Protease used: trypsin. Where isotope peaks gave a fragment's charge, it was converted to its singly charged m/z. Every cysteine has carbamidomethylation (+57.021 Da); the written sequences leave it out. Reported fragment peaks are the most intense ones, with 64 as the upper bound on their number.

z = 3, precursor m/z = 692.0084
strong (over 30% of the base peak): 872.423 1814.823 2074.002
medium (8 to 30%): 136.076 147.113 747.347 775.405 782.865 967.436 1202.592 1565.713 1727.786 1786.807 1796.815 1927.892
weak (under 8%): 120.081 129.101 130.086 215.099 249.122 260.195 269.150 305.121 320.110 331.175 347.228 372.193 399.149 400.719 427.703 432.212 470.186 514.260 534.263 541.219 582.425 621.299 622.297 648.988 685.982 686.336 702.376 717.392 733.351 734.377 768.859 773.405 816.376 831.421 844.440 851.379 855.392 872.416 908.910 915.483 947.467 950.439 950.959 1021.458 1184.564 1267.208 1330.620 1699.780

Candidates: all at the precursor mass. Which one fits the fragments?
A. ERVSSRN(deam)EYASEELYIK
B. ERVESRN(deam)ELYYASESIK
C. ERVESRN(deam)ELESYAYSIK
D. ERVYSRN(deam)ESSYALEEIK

C, i.e. ERVESRN(deam)ELESYAYSIK. The b and y ions that match come to 4 for A, 9 for B, 14 for C and 4 for D.

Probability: 95%
Peak assignments: p 2074.002 | b7 872.423 | b15 1814.823 | b15-H2O 1796.815 | y10 1202.592 | b13++ 782.865 | b14 1727.786 | y1 147.113 | immonium Y 136.076 | b12++ 747.347 | b16 1927.892 | y1-NH3 130.086 | a14 1699.780 | b11 1330.620 | y1-H2O 129.101 | p-NH3+++ 686.336 | b4 514.260 | y3 347.228 | y2 260.195 | b10++ 622.297 | b7-H2O++ 427.703 | b7-NH3 855.392 | b4-NH3++ 249.122 | y7 831.421 | y16+++ 648.988